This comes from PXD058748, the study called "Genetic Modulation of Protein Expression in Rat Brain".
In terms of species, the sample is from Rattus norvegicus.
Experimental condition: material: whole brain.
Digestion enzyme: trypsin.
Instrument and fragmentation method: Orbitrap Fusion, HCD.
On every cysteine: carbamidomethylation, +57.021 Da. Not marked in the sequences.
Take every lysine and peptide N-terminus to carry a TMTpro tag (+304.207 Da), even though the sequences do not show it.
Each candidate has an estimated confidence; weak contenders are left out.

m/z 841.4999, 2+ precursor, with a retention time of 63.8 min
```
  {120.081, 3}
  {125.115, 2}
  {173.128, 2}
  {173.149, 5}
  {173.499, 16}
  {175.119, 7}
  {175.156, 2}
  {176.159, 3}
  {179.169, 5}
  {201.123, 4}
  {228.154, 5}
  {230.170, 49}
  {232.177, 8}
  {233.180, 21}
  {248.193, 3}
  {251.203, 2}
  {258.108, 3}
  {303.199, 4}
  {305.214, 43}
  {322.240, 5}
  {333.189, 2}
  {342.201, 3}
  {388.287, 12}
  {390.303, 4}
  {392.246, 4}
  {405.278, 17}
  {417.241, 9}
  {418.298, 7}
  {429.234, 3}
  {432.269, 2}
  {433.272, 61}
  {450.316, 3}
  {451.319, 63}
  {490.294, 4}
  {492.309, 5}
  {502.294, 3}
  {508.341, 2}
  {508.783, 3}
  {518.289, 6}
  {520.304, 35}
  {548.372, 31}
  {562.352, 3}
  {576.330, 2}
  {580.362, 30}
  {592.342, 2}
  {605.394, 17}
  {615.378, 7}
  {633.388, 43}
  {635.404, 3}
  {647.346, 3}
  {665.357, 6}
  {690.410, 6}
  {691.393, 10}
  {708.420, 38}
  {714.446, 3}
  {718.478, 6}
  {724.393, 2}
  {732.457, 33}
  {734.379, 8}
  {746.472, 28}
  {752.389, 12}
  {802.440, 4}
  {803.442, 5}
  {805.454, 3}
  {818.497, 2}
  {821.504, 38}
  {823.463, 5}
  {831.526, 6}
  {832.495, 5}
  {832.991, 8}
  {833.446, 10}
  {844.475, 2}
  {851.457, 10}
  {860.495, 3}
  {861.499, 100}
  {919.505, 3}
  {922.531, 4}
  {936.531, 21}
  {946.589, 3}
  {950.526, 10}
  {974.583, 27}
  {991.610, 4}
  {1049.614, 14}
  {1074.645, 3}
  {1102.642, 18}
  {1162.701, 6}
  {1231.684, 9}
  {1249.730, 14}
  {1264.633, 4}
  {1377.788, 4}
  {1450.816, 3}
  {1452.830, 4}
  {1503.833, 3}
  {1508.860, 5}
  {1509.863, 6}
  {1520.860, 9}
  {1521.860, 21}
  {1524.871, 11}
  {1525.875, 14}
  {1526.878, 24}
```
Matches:
  QSLIDLEQK | 75%
Fragment matches: 173.128: internal-SL-CO, 201.123: internal-SL, 258.108: internal-EQ, 305.214: cleaved tag, 342.201: internal-LID, 405.278: a1, 429.234: internal-SLID, 433.272: b1, 451.319: y1, 492.309: a2, 502.294: b2-H2O, 520.304: b2, 562.352: y2-NH3, 605.394: a3, 615.378: b3-H2O, 633.388: b3, 690.410: y3-H2O, 691.393: y3-NH3, 708.420: y3, 718.478: a4, 746.472: b4, 821.504: y4, 832.495: p-H2O²⁺, 832.991: p-NH3²⁺, 844.475: b5-NH3, 861.499: b5, 919.505: y5-NH3, 936.531: y5, 946.589: a6, 974.583: b6, 1049.614: y6, 1162.701: y7, 1231.684: b8, 1249.730: y8